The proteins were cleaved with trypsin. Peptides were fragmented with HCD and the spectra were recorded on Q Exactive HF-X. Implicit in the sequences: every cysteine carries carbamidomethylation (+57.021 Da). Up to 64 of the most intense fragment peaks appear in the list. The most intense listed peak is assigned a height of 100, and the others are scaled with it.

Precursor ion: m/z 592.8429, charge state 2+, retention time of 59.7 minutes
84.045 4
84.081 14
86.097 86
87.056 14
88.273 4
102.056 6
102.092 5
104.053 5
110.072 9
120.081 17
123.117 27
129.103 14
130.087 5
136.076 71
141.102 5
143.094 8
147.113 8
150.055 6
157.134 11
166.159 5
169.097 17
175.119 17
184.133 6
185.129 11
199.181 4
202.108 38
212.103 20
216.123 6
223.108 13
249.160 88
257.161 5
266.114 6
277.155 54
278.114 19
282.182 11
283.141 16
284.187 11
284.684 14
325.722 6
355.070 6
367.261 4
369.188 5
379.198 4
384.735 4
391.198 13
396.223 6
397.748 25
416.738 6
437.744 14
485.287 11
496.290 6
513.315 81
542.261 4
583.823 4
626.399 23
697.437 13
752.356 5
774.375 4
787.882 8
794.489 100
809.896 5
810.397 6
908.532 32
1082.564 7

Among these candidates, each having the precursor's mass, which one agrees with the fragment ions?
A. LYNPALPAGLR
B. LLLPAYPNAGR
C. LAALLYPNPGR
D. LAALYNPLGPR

Option A.

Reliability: 0.99
What each peak is: 86.097 L/I immonium, 87.056 N immonium, 136.076 Y immonium, 141.102 internal PA-CO, 157.134 internal AL-CO, 169.097 internal PA, 175.119 y1, 185.129 internal AL, 212.103 internal NP, 249.160 a2, 257.161 y5^2, 277.155 b2, 278.114 internal YN, 282.182 internal PAL, 283.141 internal NPA, 391.198 b3, 396.223 internal NPAL, 397.748 y8^2, 496.290 y5-NH3, 513.315 y5, 542.261 b5-NH3, 626.399 y6, 697.437 y7, 794.489 y8, 908.532 y9